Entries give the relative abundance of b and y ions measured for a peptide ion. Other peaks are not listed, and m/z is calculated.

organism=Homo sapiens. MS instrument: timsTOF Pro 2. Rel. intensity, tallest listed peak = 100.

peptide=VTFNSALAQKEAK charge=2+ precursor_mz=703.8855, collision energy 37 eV
(475.2875, 62.60%) y4
(549.2667, 82.32%) b5
(603.3461, 90.48%) y5
(620.3038, 38.77%) b6
(674.3832, 36.06%) y6
(787.4672, 56.45%) y7
(804.4250, 89.11%) b8
(858.5043, 57.81%) y8
(932.4836, 32.64%) b9
(945.5364, 100.00%) y9
(1059.5793, 58.50%) y10
(1060.5786, 73.49%) b10
(1189.6212, 72.80%) b11
(1206.6477, 65.28%) y11
(1260.6583, 52.39%) b12
(1307.6954, 25.17%) y12

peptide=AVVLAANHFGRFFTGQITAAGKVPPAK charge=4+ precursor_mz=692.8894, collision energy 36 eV
(270.1812, 55.18%) b3
(315.2027, 87.89%) y3
(383.2653, 51.51%) b4
(412.2554, 100.00%) y4
(511.3239, 43.04%) y5
(639.3824, 35.77%) b7
(639.4188, 73.34%) y6
(696.4403, 47.88%) y7
(743.4248, 73.34%) y15++
(767.4774, 49.10%) y8
(794.9228, 41.21%) b15++
(838.5145, 81.20%) y9
(858.9521, 58.20%) b16++
(915.4941, 61.82%) b17++
(939.5622, 6.67%) y10
(966.0179, 67.87%) b18++
(980.5312, 36.96%) b10
(1037.0551, 32.13%) b20++
(1052.6462, 16.37%) y11
(1129.6133, 44.85%) b22++
(1158.1240, 76.95%) y22++
(1338.7739, 13.94%) y14

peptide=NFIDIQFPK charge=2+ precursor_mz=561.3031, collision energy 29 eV
(244.1656, 23.16%) y2
(262.1186, 50.20%) b2
(375.2027, 20.35%) b3
(391.2340, 16.02%) y3
(490.2296, 29.00%) b4
(519.2925, 33.98%) y4
(632.3766, 16.02%) y5
(747.4036, 86.13%) y6
(860.4876, 100.00%) y7
(878.4407, 31.81%) b7
(1007.5560, 17.53%) y8

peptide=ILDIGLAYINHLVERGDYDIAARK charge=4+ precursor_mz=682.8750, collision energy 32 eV
(227.1754, 39.99%) b2
(342.2024, 100.00%) b3
(455.2864, 42.55%) b4
(582.8096, 50.20%) y10++
(647.3309, 46.39%) y11++
(673.3992, 20.00%) y6
(696.8651, 37.45%) y12++
(753.4072, 48.10%) y13++
(821.9366, 37.87%) y14++
(836.4625, 20.42%) y7
(859.4924, 49.78%) b8
(878.9581, 46.80%) y15++
(935.5001, 22.97%) y16++
(951.4894, 36.60%) y8
(1008.5109, 25.95%) y9
(1017.0318, 43.41%) y17++
(1028.5468, 47.24%) b18++
(1052.5503, 38.31%) y18++
(1109.0924, 35.74%) y19++
(1137.6031, 51.90%) y20++

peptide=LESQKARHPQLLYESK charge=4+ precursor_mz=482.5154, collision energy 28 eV
(234.1448, 27.95%) y2
(363.1874, 60.89%) y3
(440.7424, 88.82%) y7++
(475.7620, 75.15%) b8++
(489.2687, 100.00%) y8++
(526.2507, 58.40%) y4
(588.3176, 8.07%) b10++
(635.8488, 77.64%) y10++
(639.3348, 36.65%) y5
(644.8597, 58.40%) b11++
(657.3566, 53.42%) b6
(671.3673, 94.43%) y11++
(735.4148, 55.27%) y12++
(752.4189, 55.27%) y6
(813.4577, 16.15%) b7
(847.4547, 72.66%) b14++
(880.4775, 39.75%) y7
(950.5167, 42.24%) b8
(977.5302, 27.32%) y8

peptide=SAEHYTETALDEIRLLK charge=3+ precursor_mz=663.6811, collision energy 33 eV
(288.1190, 35.91%) b3
(373.2809, 30.20%) y3
(386.2580, 62.84%) y6++
(409.6694, 64.50%) b7++
(425.1779, 46.12%) b4
(443.7715, 50.63%) y7++
(460.1932, 67.33%) b8++
(495.7118, 48.97%) b9++
(500.3135, 41.24%) y8++
(529.3820, 66.11%) y4
(535.8320, 35.11%) y9++
(552.2538, 33.06%) b10++
(586.3559, 71.83%) y10++
(588.2413, 42.85%) b5
(642.4661, 33.89%) y5
(650.8772, 50.63%) y11++
(689.2889, 24.08%) b6
(701.4010, 79.20%) y12++
(771.5087, 76.32%) y6
(782.9327, 64.06%) y13++
(808.8812, 36.74%) b14++
(818.3315, 53.86%) b7
(851.4622, 55.08%) y14++
(865.4232, 51.42%) b15++
(886.5356, 100.00%) y7
(915.9835, 42.04%) y15++
(919.3792, 66.94%) b8
(921.9653, 37.13%) b16++
(951.5020, 35.50%) y16++
(990.4163, 67.33%) b9
(999.6197, 37.13%) y8
(1070.6569, 32.25%) y9
(1103.5004, 13.46%) b10
(1171.7045, 17.14%) y10
(1218.5273, 31.42%) b11
(1300.7471, 26.54%) y11
(1347.5699, 25.71%) b12
(1401.7948, 19.19%) y12